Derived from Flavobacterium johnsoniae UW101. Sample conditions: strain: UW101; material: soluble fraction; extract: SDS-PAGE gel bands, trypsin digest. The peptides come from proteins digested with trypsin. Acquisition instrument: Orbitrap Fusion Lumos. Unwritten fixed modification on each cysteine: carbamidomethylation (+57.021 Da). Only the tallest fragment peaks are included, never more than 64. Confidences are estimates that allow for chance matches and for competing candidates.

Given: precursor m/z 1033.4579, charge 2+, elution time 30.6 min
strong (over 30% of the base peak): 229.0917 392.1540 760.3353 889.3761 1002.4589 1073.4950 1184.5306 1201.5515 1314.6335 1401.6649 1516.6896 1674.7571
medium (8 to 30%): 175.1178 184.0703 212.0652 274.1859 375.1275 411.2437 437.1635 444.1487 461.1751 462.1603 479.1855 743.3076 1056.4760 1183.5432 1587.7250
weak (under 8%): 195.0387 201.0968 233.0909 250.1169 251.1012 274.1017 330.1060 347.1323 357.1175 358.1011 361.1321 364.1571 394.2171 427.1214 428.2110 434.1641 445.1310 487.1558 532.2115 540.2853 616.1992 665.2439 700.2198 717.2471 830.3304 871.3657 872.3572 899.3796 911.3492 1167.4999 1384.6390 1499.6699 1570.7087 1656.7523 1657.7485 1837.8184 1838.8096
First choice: NNYSADSIQALEGM[Dioxidation]EHVR
Confidence in the match: 85%
Other possibilities: anything else (15%)
PTMs: dioxidation on M14
Molecular formula: C84H132N26O33S
Calculated mass: 2064.9171 Da
Mass error: -7.7 ppm
Intensity explained: 90%
Bond coverage: 15 of 17
Source protein: DNA gyrase subunit B (gyrB, A5FHP2)
Position in protein: 8-25
Taxon: Flavobacterium johnsoniae
Order not shown by the fragments: G13-M14
Fragment assignments: {"y1": 175.12, "a2": 201.10, "b2-17": 212.07, "b2": 229.09, "internal YS-18": 233.09, "internal YS": 251.10, "internal SAD": 274.10, "y2": 274.19, "internal SADS": 361.13, "a3": 364.16, "b3-17": 375.13, "b3": 392.15, "y3-17": 394.22, "y3": 411.24, "internal YSAD": 437.16, "b4-18": 461.18, "b4-17": 462.16, "b4": 479.19, "internal GM[Dioxidation]EH": 487.16, "b5-18": 532.21, "y4": 540.29, "b6": 665.24, "y6-17": 743.31, "y6": 760.34, "y7-18": 871.37, "y7-17": 872.36, "y7": 889.38, "y8": 1002.46, "y9-17": 1056.48, "y9": 1073.50, "y10-18": 1183.54, "y10-17": 1184.53, "y10": 1201.55, "y11": 1314.63, "y12-17": 1384.64, "y12": 1401.66, "y13-17": 1499.67, "y13": 1516.69, "y14-17": 1570.71, "y14": 1587.73, "y15-18": 1656.75, "y15-17": 1657.75, "y15": 1674.76, "y16": 1837.82, "y16 M+1": 1838.81}